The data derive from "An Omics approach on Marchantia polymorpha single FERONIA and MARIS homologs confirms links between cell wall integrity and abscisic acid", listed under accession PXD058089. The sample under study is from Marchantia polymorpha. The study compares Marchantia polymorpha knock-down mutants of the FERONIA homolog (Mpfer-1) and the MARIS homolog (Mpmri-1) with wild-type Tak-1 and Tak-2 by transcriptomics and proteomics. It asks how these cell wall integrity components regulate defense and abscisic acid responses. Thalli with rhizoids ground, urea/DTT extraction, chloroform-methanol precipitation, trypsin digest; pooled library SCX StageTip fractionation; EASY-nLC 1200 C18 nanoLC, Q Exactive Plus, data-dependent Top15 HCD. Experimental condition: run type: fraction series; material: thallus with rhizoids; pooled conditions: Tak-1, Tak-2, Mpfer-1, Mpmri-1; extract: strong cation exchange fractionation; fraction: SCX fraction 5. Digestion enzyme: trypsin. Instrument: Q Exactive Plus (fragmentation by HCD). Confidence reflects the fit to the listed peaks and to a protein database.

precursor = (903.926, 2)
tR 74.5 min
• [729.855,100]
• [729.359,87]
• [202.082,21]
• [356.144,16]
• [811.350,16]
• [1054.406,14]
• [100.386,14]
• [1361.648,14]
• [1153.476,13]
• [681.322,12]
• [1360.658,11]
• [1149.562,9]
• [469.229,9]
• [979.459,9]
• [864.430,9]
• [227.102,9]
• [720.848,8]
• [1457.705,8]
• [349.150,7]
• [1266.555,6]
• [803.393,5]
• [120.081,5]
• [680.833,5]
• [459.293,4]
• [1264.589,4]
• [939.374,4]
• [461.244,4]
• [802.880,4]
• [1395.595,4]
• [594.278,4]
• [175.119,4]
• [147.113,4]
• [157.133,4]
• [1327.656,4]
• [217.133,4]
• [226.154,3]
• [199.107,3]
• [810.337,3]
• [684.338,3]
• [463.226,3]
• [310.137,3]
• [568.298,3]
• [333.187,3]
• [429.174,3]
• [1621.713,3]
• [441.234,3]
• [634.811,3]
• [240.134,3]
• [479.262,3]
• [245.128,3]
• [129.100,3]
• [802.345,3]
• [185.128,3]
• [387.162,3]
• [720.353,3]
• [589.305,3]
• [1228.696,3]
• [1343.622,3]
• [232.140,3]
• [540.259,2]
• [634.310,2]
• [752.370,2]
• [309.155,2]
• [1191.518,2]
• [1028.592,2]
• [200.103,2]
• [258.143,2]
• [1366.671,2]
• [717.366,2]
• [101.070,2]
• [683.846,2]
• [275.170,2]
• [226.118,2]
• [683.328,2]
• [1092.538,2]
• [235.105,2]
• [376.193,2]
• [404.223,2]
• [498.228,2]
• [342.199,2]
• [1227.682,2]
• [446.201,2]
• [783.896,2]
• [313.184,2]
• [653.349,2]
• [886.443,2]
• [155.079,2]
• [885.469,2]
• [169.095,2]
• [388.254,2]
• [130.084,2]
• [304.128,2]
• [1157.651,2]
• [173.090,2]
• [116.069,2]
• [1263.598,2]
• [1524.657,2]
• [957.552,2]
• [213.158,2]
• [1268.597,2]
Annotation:
175.119: y1 +R
232.140: y2 +G
333.187: y3 +T
404.223: y4 +A
461.244: y5 +G
589.305: y6 +Q
717.366: y7 +Q
864.430: y8 +F
979.459: y9 +D
1092.538: y10 +I
1149.562: y11 +G
1264.589: y12 +N[+0.9840]
1361.648: y13 +P
681.322: y13(2+)
729.855: y14(2+) +P
803.393: y15(2+) +F
202.082: b2 +SN
349.150: b3 +F
446.201: b4 +P
1343.622: y13-H2O
720.848: y14-H2O(2+)
429.174: b4-NH3
811.350: b8-NH3
155.079: internal-AT-H2O
173.090: internal-AT
217.133: internal-FP-CO
245.128: internal-FP
310.137: internal-PPN[+0.9840]
101.070: immonium Q
120.081: immonium F
What it could be:
1) SNFPPN[+0.9840]GIDFQQGATGR: 90%
2) SNFPPNGIDFQQGATGR as its M+1 isotope: 10%
Elemental formula: C78H115N23O27
Monoisotopic mass: 1805.8333 Da
Matched intensity: 44%
Bonds covered: 15 of 16
Precursor neutral mass: 1805.837 Da
Order not shown by the fragments: S1-N2